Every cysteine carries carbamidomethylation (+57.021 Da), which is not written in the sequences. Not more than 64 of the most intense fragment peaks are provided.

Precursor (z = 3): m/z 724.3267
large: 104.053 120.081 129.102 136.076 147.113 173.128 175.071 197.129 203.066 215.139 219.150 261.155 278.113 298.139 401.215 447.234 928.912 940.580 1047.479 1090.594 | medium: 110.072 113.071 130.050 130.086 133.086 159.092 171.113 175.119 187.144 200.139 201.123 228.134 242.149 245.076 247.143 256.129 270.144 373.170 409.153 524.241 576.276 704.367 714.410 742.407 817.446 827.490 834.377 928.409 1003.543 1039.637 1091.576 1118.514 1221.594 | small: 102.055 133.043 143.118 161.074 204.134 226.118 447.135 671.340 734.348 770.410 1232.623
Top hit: DSLGMSDDEMSSVLKEWNK
ID confidence: 0.99
Mods: none
Bond coverage: 12 of 18
Order not fixed by the main ion series: D1-S2, S6-M10, S12-V13
Labelled peaks: E immonium (102.055); M immonium (104.053); y1-H2O (129.102); y1-NH3 (130.086); y1 (147.113); W immonium (159.092); a2 (175.071); b2 (203.066); y2 (261.155); b3-H2O (298.139); b4 (373.170); int. SDDE (447.135); y3 (447.234); y4 (576.276); y5 (704.367); y6 (817.446); y14++ (834.377); y16++ (928.409); y16++ 13C (928.912); y8 (1003.543); y9 (1090.594)

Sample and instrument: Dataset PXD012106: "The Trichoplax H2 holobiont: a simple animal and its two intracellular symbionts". The sample was sourced from Trichoplax sp. H2. Conditions of this sample: material: whole animals. Enzyme used for proteolysis: trypsin. Mass spectrometer: Q Exactive. Fragmentation method: HCD.